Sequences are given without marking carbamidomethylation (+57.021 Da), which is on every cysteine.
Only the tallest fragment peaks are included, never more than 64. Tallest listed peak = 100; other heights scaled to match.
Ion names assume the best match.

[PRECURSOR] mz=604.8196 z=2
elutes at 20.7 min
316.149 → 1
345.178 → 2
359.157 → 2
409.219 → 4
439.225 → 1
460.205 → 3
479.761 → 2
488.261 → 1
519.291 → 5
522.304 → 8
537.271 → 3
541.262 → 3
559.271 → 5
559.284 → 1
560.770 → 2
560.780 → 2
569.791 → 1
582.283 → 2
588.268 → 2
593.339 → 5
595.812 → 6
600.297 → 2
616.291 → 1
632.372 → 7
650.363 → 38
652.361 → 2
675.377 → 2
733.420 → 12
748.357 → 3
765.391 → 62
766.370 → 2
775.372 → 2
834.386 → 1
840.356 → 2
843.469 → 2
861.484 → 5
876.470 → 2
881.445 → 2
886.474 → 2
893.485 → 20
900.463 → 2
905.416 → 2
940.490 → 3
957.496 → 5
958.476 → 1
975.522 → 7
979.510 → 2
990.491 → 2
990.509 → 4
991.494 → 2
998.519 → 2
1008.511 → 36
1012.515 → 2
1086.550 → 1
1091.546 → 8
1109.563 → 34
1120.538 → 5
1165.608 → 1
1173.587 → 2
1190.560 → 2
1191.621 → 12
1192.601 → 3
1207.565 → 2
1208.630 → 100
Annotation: y3 at 409.22, y4 at 522.30, y5 at 593.34, y6 at 650.36, y7 at 765.39, y8 at 893.49, y9 at 1008.51, y10 at 1109.56, b3 at 316.15, b5 at 559.27, b6 at 616.29, y7-NH3 at 748.36, y8-NH3 at 876.47, y9-H2O at 990.51, y9-NH3 at 991.49, y10-H2O at 1091.55, b5-H2O at 541.26, precursor-H2O 2+ at 595.81, precursor at 1208.63, int(TDK) at 345.18, int(DKD) at 359.16, int(TDKD) at 460.21
Peptide: VTDKDGAIYAR, probability 0.99
PTMs: none
Theoretical neutral mass: 1207.6197 Da
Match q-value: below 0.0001
Source protein: Pyridoxal-phosphate dependent enzyme (D1631_07835, A0A3M7TI18)
Protein positions: 255-265
Neutral mass: 1207.625 Da

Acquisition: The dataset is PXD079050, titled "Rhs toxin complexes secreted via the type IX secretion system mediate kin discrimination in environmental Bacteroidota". The sample comes from Chryseobacterium nematophagum. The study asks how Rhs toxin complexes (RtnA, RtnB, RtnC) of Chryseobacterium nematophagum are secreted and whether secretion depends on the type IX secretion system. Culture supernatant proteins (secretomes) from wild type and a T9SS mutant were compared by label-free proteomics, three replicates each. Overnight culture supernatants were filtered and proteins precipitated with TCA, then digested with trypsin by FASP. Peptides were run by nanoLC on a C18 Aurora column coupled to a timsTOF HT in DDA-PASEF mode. The sample: material: culture supernatant (secreted proteins); time: overnight culture; extract: TCA precipitation. Peptides were produced with trypsin as the protease. Instrument: timsTOF HT.